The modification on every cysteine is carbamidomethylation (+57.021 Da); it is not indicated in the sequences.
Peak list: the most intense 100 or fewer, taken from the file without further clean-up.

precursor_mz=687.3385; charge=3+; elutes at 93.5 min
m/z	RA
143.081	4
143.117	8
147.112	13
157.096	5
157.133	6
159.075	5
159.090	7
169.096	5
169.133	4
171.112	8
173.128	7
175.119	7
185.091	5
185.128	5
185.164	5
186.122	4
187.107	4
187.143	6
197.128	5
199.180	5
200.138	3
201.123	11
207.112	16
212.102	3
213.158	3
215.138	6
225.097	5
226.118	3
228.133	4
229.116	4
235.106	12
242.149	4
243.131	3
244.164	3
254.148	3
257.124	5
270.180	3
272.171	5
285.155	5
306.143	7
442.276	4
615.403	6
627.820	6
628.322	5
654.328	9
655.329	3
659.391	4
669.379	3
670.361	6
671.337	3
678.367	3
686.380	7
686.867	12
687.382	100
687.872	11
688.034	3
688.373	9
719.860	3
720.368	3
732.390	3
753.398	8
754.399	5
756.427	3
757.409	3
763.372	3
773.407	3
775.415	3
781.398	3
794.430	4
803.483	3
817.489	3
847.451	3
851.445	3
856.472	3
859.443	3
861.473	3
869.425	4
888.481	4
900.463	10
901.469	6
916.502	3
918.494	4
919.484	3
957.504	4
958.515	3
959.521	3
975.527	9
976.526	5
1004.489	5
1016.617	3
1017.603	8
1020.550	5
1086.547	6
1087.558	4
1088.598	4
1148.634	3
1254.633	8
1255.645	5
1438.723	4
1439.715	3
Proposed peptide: SFAASASPSPAWFVSSAHPR, 99%
Modifications: none; Matched intensity: 25%; Backbone bonds with an ion: 12 of 19; Residues whose order the peaks leave open: S1-F2, A4-A6, P10-A11, S15-H18
Ion assignments: y1 175.119; y2 272.171; y6 654.328; y7 753.398; y8 900.463; y9 1086.547; y11 1254.633; y11++ 627.820; y12++ 671.337; y13 1438.723; y13++ 719.860; y14++ 763.372; b2 235.106; b3 306.143; y17-NH3++ 869.425; a2 207.112; immonium W 159.090; y11++ iso1 628.322; y6 iso1 655.329; y7 iso1 754.399; y8 iso1 901.469; y9 iso1 1087.558; y11 iso1 1255.645; y13 iso1 1439.715

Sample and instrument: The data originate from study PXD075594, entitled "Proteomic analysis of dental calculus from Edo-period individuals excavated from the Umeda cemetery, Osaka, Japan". Palaeoproteomic analysis of dental calculus from premodern commoners buried in an urban cemetery, used to identify dietary proteins and assess the accessibility of food items. Calculus from each individual was extracted separately, and EDTA and pellet fractions were analysed by LC-MS/MS alongside bone collagen stable isotope analysis. Enzyme: trypsin. Fragmentation was carried out by HCD, with Q Exactive Plus as the instrument.